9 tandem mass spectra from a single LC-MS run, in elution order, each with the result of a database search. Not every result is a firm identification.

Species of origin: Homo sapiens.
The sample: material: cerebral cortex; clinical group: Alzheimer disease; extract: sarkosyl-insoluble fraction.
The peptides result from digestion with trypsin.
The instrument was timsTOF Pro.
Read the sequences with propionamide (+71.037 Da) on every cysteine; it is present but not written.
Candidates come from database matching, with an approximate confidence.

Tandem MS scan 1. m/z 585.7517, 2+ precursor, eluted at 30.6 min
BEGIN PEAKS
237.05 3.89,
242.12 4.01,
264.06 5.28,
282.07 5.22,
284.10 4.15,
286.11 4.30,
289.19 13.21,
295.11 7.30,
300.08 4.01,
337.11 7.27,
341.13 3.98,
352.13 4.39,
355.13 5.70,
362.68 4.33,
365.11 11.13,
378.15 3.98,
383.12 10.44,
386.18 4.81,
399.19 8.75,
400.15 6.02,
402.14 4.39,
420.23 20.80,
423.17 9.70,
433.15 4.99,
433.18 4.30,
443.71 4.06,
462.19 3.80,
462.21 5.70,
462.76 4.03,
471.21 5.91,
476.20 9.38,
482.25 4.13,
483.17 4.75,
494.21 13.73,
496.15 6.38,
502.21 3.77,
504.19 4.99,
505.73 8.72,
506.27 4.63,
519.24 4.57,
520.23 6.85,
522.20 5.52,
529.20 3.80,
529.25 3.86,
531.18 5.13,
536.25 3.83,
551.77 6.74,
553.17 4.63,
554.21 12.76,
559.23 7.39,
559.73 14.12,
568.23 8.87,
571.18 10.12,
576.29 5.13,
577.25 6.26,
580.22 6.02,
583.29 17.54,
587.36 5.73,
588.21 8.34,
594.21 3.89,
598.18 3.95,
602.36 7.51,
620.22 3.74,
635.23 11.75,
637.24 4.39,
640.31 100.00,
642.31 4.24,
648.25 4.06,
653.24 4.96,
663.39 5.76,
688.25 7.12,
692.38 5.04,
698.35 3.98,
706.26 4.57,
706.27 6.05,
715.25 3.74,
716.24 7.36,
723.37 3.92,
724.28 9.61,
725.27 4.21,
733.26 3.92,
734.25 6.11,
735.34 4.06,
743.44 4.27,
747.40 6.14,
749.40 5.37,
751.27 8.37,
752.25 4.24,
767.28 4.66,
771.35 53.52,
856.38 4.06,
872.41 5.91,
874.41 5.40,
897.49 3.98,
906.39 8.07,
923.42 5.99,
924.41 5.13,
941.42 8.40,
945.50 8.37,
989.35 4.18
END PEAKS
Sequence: DNS[-18.0106]TMGYMAAK - moderate, 75%; else DNST[-18.0106]MGYMAAK - very weak, 10%
Too few site-determining ions to place the modification firmly.
Protein match: Heat shock protein HSP 90-alpha (HSP90AA1, P07900) | Protein's organism: Homo sapiens | Measured neutral mass: 1169.489 Da
Annotation for the leading candidate: b3-NH3 282.07 | y3 289.19 | internal YM 295.11 | internal MGY 352.13 | b4-NH3 383.12 | y7^2 386.18 | b4 400.15 | y4 420.23 | y9-H2O^2 462.21 | y9^2 471.21 | internal MGYM 483.17 | y10-H2O^2 519.24 | b5 531.18 | b6-NH3 571.18 | y5 583.29 | b6 588.21 | y6 640.31 | b7-H2O 733.26 | b7-NH3 734.25 | b7 751.27 | y7 771.35 | y8 872.41 | y9-H2O 923.42 | y9-NH3 924.41 | y9 941.42

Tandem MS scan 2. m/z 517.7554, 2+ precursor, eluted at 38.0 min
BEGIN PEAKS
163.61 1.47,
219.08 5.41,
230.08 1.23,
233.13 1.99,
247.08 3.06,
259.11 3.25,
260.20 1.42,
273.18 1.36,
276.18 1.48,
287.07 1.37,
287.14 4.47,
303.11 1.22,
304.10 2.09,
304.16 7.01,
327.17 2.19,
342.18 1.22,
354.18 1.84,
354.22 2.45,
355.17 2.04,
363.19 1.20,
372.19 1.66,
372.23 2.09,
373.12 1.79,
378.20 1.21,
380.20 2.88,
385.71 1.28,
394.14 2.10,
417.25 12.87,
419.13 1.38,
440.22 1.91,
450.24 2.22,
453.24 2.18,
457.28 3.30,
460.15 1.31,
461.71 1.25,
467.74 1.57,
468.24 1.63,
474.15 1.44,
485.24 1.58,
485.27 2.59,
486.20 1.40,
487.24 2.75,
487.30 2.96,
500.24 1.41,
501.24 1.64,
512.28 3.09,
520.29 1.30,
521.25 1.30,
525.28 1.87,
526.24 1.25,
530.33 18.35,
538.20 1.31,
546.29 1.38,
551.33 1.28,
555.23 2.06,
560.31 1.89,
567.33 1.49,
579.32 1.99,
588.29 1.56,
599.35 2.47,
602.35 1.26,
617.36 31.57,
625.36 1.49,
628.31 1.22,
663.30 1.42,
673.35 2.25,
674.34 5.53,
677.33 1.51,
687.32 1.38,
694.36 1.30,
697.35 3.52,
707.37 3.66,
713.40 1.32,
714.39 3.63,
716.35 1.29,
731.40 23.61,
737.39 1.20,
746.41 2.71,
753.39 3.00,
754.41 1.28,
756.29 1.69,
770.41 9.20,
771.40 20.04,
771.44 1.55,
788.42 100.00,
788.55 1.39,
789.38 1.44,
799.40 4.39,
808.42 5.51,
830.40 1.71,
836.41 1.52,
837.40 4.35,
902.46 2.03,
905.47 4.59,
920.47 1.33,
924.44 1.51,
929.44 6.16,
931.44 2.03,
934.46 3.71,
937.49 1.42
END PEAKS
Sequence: DMGNSLIER - very strong, 99%
Formula: C41H71N13O16S | Calculated monoisotopic mass: 1033.4862 Da | Error: +9.7 ppm | Cleavages seen: 6 of 8 | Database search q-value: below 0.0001 | Protein match: Spectrin alpha chain, non-erythrocytic 1 (SPTAN1, Q13813) | Protein's organism: Homo sapiens | Measured neutral mass: 1033.496 Da | Specificity: one end was not made by the enzyme
Annotation: a2 219.08 | b2 247.08 | internal GNS 259.11 | y2-NH3 287.14 | b3 304.10 | y2 304.16 | internal GNSL 372.19 | y7-H2O^2 385.71 | y3 417.25 | y4 530.33 | y5-H2O 599.35 | y5 617.36 | y6-H2O 713.40 | y6-NH3 714.39 | y6 731.40 | y7-H2O 770.41 | y7-NH3 771.40 | y7 788.42 | y8-NH3 902.46

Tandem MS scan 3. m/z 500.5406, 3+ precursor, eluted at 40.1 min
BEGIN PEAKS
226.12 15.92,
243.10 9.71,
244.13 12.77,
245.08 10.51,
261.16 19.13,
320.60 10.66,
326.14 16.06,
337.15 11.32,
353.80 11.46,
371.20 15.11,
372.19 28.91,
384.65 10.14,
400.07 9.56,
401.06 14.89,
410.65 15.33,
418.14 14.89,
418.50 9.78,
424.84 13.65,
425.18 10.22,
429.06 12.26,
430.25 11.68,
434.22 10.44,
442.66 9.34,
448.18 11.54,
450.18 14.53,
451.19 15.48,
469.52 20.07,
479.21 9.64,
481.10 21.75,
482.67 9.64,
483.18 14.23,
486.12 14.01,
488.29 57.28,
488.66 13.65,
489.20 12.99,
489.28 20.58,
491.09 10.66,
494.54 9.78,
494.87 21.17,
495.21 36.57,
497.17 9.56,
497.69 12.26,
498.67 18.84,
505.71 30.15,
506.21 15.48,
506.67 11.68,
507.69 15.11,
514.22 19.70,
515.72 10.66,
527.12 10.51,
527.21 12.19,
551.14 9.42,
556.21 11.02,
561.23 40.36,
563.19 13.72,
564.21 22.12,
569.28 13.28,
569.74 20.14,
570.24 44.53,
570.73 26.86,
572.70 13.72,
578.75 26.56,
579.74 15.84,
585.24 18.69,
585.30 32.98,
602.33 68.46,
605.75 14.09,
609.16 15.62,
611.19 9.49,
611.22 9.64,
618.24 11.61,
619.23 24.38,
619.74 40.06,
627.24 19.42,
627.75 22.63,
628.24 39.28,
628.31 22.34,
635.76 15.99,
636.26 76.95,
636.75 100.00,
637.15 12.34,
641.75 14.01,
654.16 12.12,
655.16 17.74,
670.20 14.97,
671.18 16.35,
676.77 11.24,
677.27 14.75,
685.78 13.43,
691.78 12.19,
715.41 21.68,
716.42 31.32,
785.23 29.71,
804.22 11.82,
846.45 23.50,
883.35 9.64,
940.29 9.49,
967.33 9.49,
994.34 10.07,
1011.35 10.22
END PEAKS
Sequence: EVDEQMLNVQNK and an iron(III) ion in place of three protons (+52.911 Da), position not fixed by the fragments - strong, 90%
Measured neutral mass: 1498.600 Da
Annotation: y2-NH3 244.13 | y2 261.16 | b3-H2O 326.14 | y3-NH3 372.19 | y4 488.29 | precursor-H2O^3 494.54 | precursor-NH3^3 494.87 | precursor-NH3^3 iso1 495.21 | y9-H2O^2 569.74 | y9^2 578.75 | y5-NH3 585.30 | y5 602.33 | y10-H2O^2 627.24 | y10-NH3^2 627.75 | y10^2 636.26 | y10^2 iso1 636.75 | b5 654.16 | y11-H2O^2 676.77 | y11-NH3^2 677.27 | y11^2 685.78 | y6 715.41 | y7 846.45

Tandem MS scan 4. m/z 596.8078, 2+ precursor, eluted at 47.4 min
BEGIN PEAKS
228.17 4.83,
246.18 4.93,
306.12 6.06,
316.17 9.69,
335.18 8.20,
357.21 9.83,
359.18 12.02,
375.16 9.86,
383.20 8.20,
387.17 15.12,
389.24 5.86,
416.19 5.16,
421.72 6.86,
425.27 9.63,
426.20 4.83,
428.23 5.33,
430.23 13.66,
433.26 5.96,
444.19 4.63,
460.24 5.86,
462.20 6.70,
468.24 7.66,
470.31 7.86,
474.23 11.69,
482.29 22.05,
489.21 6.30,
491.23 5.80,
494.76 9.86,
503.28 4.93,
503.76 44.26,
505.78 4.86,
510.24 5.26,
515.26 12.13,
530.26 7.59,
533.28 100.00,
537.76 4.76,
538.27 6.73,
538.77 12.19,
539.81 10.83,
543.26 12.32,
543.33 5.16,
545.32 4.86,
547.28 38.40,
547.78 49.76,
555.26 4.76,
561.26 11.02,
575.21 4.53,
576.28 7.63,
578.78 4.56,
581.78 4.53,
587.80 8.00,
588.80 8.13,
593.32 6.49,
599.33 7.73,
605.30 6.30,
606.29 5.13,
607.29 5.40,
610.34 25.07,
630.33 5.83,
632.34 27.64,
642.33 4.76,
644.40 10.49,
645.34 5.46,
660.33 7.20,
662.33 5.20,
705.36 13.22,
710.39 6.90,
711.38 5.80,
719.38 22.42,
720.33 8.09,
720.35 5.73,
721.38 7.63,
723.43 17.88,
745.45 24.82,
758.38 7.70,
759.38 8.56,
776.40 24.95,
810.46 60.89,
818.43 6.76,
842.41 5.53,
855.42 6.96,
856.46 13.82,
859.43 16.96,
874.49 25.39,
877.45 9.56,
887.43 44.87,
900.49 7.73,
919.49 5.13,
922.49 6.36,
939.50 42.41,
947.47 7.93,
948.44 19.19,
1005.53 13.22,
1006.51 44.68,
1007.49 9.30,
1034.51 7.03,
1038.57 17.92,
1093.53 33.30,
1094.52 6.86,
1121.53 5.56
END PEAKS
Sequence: VSFT[-18.0106]GSVPTGMK - strong, 85%
Formula: C53H85N13O16S | Calculated monoisotopic mass: 1191.5958 Da | Error: +4.4 ppm | Cleavages seen: 8 of 11 | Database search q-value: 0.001 | Protein match: 4-trimethylaminobutyraldehyde dehydrogenase (ALDH9A1, P49189) | Protein's organism: Homo sapiens | Measured neutral mass: 1191.601 Da
Annotation: y3 335.18 | internal PTGM 387.17 | y9^2 430.23 | b5 474.23 | y10-H2O^2 494.76 | y10^2 503.76 | y5-H2O 515.26 | y5 533.28 | y11-H2O^2 538.27 | b6-H2O 543.26 | y11^2 547.28 | y11^2 iso1 547.78 | b6 561.26 | precursor-H2O^2 587.80 | y6 632.34 | b7-H2O 642.33 | b7 660.33 | y7 719.38 | y8-H2O 758.38 | y8-NH3 759.38 | y8 776.40 | y9-NH3 842.41 | y9 859.43 | y10 1006.51 | y11 1093.53

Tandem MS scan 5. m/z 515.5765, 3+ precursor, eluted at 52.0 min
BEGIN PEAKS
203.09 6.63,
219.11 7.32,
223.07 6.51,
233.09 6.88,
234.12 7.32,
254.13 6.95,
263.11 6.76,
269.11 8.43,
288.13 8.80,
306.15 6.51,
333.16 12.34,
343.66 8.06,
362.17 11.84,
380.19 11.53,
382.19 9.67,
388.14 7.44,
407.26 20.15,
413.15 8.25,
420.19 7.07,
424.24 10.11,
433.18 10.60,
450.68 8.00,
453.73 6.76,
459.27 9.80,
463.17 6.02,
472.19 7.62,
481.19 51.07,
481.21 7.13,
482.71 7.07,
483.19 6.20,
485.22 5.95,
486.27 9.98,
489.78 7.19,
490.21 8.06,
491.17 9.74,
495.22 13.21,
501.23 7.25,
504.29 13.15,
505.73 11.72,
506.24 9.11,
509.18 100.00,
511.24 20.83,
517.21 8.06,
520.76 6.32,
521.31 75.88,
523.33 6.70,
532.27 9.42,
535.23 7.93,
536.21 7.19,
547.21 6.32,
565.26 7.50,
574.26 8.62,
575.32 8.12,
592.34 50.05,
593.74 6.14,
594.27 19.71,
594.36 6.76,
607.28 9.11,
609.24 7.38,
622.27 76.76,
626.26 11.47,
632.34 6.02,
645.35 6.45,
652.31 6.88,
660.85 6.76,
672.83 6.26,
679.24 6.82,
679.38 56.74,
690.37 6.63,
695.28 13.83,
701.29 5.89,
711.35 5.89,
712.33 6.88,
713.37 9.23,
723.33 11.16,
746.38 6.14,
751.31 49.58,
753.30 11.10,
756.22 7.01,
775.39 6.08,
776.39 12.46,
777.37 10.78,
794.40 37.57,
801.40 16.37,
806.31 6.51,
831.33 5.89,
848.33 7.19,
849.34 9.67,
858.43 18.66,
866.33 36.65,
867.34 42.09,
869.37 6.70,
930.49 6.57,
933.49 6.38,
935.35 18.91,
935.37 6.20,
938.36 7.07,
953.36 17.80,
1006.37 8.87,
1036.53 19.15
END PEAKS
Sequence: [-18.0106]-EEMHLEDSANFIK - moderate, 65%
Measured neutral mass: 1543.708 Da
Annotation: b2-H2O 223.07 | internal ANF 333.16 | internal HLE 380.19 | internal MHL 382.19 | internal DSAN 388.14 | y3 407.26 | a4 481.19 | b4-H2O 491.17 | internal HLED 495.22 | y4-NH3 504.29 | b4 509.18 | y4 521.31 | y5-NH3 575.32 | y5 592.34 | a5 594.27 | b5 622.27 | y6 679.38 | b6 751.31 | y7-H2O 776.39 | y7-NH3 777.37 | y7 794.40 | b7-H2O 848.33 | b7 866.33 | b8-H2O 935.35 | b8 953.36 | y9 1036.53

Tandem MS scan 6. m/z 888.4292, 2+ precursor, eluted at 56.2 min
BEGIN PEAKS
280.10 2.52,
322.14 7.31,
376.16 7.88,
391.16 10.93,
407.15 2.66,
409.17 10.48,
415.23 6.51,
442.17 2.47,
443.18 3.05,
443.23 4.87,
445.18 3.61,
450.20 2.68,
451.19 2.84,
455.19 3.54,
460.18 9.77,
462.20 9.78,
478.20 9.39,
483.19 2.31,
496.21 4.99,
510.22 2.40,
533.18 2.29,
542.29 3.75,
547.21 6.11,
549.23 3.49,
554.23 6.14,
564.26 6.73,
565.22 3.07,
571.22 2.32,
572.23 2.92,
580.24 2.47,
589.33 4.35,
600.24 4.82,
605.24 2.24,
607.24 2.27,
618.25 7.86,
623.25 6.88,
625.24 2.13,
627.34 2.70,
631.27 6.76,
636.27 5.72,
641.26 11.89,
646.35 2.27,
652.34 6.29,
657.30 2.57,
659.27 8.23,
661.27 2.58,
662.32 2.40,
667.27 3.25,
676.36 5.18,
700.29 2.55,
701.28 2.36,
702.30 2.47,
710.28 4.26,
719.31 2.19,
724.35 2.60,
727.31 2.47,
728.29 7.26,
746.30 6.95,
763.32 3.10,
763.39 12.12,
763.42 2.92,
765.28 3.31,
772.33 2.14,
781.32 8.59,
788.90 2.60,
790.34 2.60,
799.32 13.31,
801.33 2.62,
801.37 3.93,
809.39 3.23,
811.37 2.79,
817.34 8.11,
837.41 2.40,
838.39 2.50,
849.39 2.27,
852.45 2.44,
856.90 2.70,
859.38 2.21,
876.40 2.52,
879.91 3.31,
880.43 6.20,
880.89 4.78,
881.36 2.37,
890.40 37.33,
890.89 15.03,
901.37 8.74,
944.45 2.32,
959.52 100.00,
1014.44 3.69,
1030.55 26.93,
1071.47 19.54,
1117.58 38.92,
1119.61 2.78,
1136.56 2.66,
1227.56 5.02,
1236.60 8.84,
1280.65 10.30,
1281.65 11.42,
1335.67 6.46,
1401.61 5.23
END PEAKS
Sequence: SAYSSYSAPVSSS[+27.9949]LSVR - weak, 40%; else SAYSSYSAPVSSSLS[+27.9949]VR - weak, 40%
Too few site-determining ions to place the modification firmly.
Protein match: Neurofilament light polypeptide (NEFL, P07196) | Protein's organism: Homo sapiens | Measured neutral mass: 1774.844 Da
Annotation for the leading candidate: b3 322.14 | b4-H2O 391.16 | b4 409.17 | b5-H2O 478.20 | b5 496.21 | y5 589.33 | a6 631.27 | b6-H2O 641.26 | b6 659.27 | y6 676.36 | b7-H2O 728.29 | b7 746.30 | y7 763.39 | b8-H2O 799.32 | y15^2 809.39 | b8 817.34 | precursor-NH3^2 879.91 | y9 959.52 | y10 1030.55 | y11 1117.58 | y12 1280.65 | y12 iso1 1281.65

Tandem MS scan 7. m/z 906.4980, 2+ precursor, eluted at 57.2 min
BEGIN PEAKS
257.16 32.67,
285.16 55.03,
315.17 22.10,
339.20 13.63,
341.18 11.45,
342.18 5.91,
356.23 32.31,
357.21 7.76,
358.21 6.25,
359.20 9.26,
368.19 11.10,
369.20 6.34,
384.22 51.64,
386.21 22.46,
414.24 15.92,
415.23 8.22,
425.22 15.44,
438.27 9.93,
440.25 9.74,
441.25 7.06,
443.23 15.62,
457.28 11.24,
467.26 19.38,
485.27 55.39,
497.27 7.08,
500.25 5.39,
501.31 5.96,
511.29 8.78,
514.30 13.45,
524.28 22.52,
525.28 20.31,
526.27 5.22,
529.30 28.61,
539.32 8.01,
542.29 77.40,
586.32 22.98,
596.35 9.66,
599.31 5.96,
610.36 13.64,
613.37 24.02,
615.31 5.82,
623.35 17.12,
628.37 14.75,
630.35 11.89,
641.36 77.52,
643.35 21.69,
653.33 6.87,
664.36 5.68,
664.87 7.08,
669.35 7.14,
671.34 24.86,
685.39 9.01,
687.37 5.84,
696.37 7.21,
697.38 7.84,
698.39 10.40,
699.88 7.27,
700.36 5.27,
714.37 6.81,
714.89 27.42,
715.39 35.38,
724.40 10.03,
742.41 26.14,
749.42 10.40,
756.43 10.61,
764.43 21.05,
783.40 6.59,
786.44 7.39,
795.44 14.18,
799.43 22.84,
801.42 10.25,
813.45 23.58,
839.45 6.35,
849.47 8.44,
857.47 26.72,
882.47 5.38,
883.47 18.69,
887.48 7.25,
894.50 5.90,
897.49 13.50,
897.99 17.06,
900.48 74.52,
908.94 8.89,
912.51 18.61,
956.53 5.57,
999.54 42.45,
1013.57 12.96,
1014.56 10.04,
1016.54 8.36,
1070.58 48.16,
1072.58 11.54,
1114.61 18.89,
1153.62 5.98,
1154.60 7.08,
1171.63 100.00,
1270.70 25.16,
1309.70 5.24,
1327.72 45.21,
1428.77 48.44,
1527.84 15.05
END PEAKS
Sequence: no peptide assigned
Measured neutral mass: 1810.981 Da

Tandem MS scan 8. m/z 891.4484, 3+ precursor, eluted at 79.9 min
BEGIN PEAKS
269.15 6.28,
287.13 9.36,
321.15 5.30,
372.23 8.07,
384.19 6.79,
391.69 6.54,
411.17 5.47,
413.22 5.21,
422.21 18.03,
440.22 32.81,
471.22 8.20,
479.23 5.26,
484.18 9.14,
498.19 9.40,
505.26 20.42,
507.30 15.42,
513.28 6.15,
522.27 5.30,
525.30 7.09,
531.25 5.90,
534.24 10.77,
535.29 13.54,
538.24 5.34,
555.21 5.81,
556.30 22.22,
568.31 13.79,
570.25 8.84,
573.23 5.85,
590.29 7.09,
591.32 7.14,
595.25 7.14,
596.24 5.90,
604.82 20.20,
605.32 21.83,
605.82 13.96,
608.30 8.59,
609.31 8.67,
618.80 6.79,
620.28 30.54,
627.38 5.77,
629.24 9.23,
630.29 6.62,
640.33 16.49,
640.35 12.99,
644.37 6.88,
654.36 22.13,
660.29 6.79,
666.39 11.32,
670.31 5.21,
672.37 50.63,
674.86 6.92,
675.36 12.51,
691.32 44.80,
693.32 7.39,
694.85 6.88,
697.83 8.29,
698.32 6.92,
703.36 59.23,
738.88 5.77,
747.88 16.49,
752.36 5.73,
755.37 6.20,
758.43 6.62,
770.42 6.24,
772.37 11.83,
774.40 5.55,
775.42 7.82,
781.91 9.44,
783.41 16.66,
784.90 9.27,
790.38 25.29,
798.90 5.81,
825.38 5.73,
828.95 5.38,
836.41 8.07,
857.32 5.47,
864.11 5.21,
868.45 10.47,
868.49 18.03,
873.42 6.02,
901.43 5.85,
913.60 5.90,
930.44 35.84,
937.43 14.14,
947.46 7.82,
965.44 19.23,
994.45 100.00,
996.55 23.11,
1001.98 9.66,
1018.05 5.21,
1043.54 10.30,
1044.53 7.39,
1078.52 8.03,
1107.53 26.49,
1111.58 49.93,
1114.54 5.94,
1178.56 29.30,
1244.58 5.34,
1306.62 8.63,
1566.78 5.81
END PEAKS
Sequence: LPAAATFPVQDPASGAALGM[+15.9949]VADCGVR - very strong, 98%
Formula: C115H186N32O37S2 | Calculated monoisotopic mass: 2671.3098 Da | Error: +5.1 ppm | Cleavages seen: 14 of 26 | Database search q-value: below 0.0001 | Protein match: Succinate-semialdehyde dehydrogenase, mitochondrial (ALDH5A1, P51649) | Protein's organism: Homo sapiens | Measured neutral mass: 2671.323 Da | Specificity: one end was not made by the enzyme
Annotation: internal ASGA 287.13 | internal PASGA 384.19 | y4 505.26 | b6-H2O 507.30 | b6 525.30 | internal PVQDPA 608.30 | y5 620.28 | a7 644.37 | b7-H2O 654.36 | b7 672.37 | y6 691.32 | y7-H2O 772.37 | y7 790.38 | b9 868.49 | y8-CH4SO 873.42 | y9-CH4SO 930.44 | y8 937.43 | y9 994.45 | b10 996.55 | y10 1107.53 | b11 1111.58 | y11 1178.56 | y13 1306.62

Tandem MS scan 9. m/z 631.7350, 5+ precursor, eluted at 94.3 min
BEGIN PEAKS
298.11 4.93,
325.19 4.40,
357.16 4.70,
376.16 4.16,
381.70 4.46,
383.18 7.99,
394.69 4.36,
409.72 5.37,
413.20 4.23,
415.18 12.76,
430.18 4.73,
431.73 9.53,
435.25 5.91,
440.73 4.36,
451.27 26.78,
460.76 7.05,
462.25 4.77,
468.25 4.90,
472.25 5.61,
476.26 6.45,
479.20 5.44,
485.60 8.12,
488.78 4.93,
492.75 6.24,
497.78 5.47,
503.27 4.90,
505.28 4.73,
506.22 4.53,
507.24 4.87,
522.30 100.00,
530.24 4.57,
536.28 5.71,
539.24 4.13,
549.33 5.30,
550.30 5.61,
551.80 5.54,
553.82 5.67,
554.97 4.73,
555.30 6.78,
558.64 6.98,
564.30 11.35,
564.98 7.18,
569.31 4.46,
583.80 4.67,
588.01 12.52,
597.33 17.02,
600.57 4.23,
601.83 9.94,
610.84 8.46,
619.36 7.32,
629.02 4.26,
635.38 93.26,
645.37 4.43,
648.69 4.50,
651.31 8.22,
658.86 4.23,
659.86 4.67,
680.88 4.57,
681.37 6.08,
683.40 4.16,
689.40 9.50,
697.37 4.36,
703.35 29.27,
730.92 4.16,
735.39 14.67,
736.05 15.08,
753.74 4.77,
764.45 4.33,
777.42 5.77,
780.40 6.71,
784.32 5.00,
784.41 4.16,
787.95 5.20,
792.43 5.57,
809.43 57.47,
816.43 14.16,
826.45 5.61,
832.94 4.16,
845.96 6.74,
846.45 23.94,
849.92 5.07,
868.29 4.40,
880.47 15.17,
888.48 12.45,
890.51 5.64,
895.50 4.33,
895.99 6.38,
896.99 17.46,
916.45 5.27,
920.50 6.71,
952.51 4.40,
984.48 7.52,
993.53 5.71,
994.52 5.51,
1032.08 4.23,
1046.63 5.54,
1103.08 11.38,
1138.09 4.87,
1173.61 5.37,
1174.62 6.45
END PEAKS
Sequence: N[+0.9840]SKPIHTTILNPHVHVIGEDAACIAYIR - strong, 90%
Formula: C140H224N40O41S | Calculated monoisotopic mass: 3153.6393 Da | Error: -0.2 ppm | Cleavages seen: 14 of 27 | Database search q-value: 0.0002 | Measured neutral mass: 3153.639 Da
Annotation: internal IGED 415.18 | b8-H2O^2 431.73 | b8^2 440.73 | y3 451.27 | internal LNPH 462.25 | y8^2 476.26 | b13^3 485.60 | y4-NH3 505.28 | y4 522.30 | internal PIHTT 550.30 | b10^2 553.82 | b15^3 564.30 | b16^3 597.33 | b11-H2O^2 601.83 | b11^2 610.84 | y5 635.38 | internal PHVHVI 683.40 | b20^3 735.39 | b14^2 777.42 | y6 809.43 | b15^2 845.96 | y7 880.47 | b16^2 895.50 | b9 993.53 | b21^2 1138.09 | b22^2 1173.61